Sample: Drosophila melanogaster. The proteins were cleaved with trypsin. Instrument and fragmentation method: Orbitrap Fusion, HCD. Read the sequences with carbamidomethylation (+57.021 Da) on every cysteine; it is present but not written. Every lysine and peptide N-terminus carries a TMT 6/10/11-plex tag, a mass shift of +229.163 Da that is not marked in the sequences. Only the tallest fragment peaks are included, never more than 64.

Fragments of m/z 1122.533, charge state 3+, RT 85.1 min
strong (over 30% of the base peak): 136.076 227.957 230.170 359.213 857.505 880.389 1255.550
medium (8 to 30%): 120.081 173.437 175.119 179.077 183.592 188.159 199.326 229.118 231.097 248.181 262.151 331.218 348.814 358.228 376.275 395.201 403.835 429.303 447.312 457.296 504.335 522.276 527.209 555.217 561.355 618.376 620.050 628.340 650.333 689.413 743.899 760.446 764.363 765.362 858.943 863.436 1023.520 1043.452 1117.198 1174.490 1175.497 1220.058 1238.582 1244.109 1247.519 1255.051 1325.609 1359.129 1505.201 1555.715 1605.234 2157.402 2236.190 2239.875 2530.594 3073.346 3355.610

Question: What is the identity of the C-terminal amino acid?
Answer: The residue is lysine (K).

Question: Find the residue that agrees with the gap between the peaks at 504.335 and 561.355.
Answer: A gap of 57.020 fits glycine (G), residue mass 57.021.

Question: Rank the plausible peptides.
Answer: EYQDDYMFSEITEEVERDPAAGGGAK (99%)

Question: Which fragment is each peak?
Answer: {"intact tag": 230.17, "y8": 857.51, "b5": 880.39, "b1": 359.21, "Y immonium": 136.08, "y1": 376.28, "b4": 765.36, "y5": 618.38, "a1": 331.22, "y6": 689.41, "b6": 1043.45, "F immonium": 120.08, "b7 isotope": 1175.50, "b3": 650.33, "b7": 1174.49, "b2": 522.28, "y4": 561.36, "y2-H2O": 429.30, "y7": 760.45, "y3": 504.34, "y2": 447.31, "b18++": 1255.05}

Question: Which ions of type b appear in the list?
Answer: b1, b2, b3, b4, b5, b6, b7 and b18.

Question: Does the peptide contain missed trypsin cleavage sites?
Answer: No cut occurred after R17, so the count is 1.